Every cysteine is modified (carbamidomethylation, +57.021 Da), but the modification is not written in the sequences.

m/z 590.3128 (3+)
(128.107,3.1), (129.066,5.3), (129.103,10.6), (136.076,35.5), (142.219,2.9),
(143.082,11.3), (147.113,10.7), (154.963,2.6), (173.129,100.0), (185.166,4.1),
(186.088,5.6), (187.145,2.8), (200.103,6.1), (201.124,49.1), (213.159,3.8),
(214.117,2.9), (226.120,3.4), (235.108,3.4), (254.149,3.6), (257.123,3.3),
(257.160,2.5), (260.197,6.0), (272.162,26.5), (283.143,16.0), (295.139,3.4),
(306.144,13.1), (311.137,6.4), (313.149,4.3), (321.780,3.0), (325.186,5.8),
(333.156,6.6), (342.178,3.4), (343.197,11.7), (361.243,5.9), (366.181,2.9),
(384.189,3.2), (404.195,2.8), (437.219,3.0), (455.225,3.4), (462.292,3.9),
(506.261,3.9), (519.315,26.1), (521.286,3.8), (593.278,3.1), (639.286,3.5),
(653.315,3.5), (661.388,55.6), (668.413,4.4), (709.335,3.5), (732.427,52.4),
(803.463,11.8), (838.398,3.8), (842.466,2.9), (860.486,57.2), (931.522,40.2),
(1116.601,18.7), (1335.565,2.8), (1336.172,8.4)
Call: SLAAYFGQAGAAAAGTTIK (confidence 99%)
Modifications: none
Chemical formula: C79H125N21O25
Theoretical neutral mass: 1767.9155 Da
Error: +0.6 ppm
Intensity explained: 88%
Bond coverage: 15 of 18
Protein: Riboflavin synthase (BJF96_g8478, A0A2J8BTT7)
Location: 200-218
Protein's organism: Verticillium dahliae
Precursor neutral mass: 1767.917 Da
Interpreted peaks:
129.066 → int(AG)
129.103 → y1-H2O
136.076 → immonium Y
143.082 → int(AA)
147.113 → y1
173.129 → a2
186.088 → int(GQ)
200.103 → int(QA)
201.124 → b2
214.117 → int(AAA)
235.108 → int(AY)
254.149 → b3-H2O
257.123 → int(GQA)
260.197 → y2
272.162 → b3
283.143 → int(YF-CO)
306.144 → int(AAY)
311.137 → int(YF)
325.186 → b4-H2O
333.156 → int(FGQ)
343.197 → b4
361.243 → y3
404.195 → int(FGQA)
462.292 → y4
506.261 → b5
519.315 → y5
521.286 → y12-H2O^2
661.388 → y7
732.427 → y8
803.463 → y9
842.466 → y10-H2O
860.486 → y10
931.522 → y11
1116.601 → y13

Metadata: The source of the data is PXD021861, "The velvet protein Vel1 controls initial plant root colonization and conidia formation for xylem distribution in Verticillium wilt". The sample originates from Verticillium dahliae JR2. The peptides come from proteins digested with trypsin. MS used: Q Exactive HF. Where isotope peaks gave a fragment's charge, it was converted to its singly charged m/z.